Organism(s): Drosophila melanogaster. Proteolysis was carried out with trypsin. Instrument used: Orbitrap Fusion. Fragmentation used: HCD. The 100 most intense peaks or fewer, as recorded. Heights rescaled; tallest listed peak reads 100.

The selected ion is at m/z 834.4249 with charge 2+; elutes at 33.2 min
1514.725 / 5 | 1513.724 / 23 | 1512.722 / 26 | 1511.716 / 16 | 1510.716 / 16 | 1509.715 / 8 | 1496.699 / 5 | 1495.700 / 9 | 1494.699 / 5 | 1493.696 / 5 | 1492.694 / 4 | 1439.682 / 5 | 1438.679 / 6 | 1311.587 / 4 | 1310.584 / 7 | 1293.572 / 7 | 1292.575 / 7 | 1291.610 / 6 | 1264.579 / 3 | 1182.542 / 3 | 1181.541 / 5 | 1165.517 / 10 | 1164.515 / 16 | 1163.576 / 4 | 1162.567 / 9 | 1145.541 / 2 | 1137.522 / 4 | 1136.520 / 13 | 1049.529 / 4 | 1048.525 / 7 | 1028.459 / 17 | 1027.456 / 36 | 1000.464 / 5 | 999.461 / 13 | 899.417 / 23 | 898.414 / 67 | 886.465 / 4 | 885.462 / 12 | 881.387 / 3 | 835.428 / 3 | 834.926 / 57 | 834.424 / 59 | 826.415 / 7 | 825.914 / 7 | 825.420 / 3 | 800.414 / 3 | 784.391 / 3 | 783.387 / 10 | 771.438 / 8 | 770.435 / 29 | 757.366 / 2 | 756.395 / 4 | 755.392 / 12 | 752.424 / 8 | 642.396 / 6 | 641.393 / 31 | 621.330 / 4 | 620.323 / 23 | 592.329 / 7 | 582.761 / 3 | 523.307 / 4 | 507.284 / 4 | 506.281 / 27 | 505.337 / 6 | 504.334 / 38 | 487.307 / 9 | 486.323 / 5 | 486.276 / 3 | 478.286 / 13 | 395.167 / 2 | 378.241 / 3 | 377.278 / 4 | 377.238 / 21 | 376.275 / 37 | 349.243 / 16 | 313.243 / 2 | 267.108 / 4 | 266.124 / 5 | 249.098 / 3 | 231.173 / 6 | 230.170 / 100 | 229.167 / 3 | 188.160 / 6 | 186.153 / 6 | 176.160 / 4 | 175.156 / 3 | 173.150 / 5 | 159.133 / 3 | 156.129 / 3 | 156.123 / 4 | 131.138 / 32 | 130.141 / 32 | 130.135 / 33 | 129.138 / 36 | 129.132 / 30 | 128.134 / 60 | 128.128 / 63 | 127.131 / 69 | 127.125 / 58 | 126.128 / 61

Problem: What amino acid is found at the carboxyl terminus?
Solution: Lysine, K.

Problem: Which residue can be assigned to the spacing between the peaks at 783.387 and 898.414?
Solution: With a residue mass of 115.027, aspartate (D) matches the gap of 115.027.

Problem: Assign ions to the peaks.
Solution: 376.275 -> y1 +K[+229.1629], 504.334 -> y2 +Q, 641.393 -> y3 +H, 770.435 -> y4 +E, 885.462 -> y5 +D, 1048.525 -> y6 +Y, 1162.567 -> y7 +N, 1291.610 -> y8 +E, 377.238 -> b1 +[+229.1629]-F, 506.281 -> b2 +E, 620.323 -> b3 +N, 783.387 -> b4 +Y, 898.414 -> b5 +D, 1027.456 -> b6 +E, 1164.515 -> b7 +H, 582.761 -> b7^2, 1292.575 -> b8 +Q, 486.323 -> y2-H2O, 487.307 -> y2-NH3, 752.424 -> y4-H2O, 1145.541 -> y7-NH3, 881.387 -> b5-NH3, 349.243 -> a1, 478.286 -> a2, 592.329 -> a3, 755.392 -> a4, 999.461 -> a6, 1136.520 -> a7, 1264.579 -> a8, 825.420 -> precursor-H2O^2, 825.914 -> precursor-NH3^2, 834.424 -> precursor^2, 249.098 -> int(EH-H2O), 266.124 -> int(HQ), 267.108 -> int(EH), 395.167 -> int(EHQ), 230.170 -> intact tag, 126.128 -> reporter ion, 127.125 -> reporter ion, 127.131 -> reporter ion, 128.128 -> reporter ion, 128.134 -> reporter ion, 129.132 -> reporter ion, 129.138 -> reporter ion, 130.135 -> reporter ion, 130.141 -> reporter ion, 131.138 -> reporter ion, 231.173 -> intact tag M+1, 377.278 -> y1 M+1, 378.241 -> b1 M+1, 505.337 -> y2 M+1, 507.284 -> b2 M+1, 621.330 -> b3 M+1, 642.396 -> y3 M+1, 756.395 -> a4 M+1, 771.438 -> y4 M+1, 784.391 -> b4 M+1, 826.415 -> precursor-NH3^2 M+1, 834.926 -> precursor^2 M+1, 835.428 -> precursor^2 M+2, 886.465 -> y5 M+1, 899.417 -> b5 M+1, 1000.464 -> a6 M+1, 1028.459 -> b6 M+1, 1049.529 -> y6 M+1, 1137.522 -> a7 M+1, 1163.576 -> y7 M+1, 1165.517 -> b7 M+1, 1293.572 -> b8 M+1

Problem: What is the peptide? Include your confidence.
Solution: [+229.1629]-FENYDEHQK[+229.1629]
ID confidence: 0.99

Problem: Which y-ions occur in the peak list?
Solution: y1, y2, y3, y4, y5, y6, y7 and y8.